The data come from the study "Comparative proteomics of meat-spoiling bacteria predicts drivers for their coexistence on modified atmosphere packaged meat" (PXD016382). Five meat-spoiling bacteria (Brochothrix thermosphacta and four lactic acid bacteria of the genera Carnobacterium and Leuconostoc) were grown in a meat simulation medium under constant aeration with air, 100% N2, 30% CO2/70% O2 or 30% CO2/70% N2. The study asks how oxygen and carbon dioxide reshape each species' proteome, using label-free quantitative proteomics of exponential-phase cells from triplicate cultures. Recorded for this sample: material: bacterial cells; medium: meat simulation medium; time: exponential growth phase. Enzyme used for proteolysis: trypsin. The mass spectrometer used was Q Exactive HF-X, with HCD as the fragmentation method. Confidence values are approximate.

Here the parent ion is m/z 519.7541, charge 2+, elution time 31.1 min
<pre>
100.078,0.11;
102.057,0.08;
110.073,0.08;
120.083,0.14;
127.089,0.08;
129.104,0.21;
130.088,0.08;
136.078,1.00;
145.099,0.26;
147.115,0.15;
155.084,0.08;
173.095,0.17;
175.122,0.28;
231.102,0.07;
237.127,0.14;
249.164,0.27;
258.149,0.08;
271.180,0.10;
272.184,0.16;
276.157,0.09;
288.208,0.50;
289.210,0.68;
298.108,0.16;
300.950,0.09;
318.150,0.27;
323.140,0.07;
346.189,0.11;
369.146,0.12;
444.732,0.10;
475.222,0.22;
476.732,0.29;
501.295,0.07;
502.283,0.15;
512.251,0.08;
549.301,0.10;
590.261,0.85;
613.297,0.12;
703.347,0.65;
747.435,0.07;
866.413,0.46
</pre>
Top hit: ATYLDENGR
Confidence in the match: confident
PTMs: none
Calculated monoisotopic mass: 1037.4778 Da
Precursor mass error: +15.3 ppm
Matched intensity: 48%
Backbone bonds with an ion: 5 of 8
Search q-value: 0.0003
Protein match: Proline--tRNA ligase (proS, A0A2X0R1A9)
Residues: 424-432
Labelled peaks: 175.122 y1, 346.189 y3, 590.261 y5, 703.347 y6, 866.413 y7, 173.095 b2, 155.084 b2-H2O, 318.150 b3-H2O, 145.099 a2, 102.057 Imm-E, 136.078 Imm-Y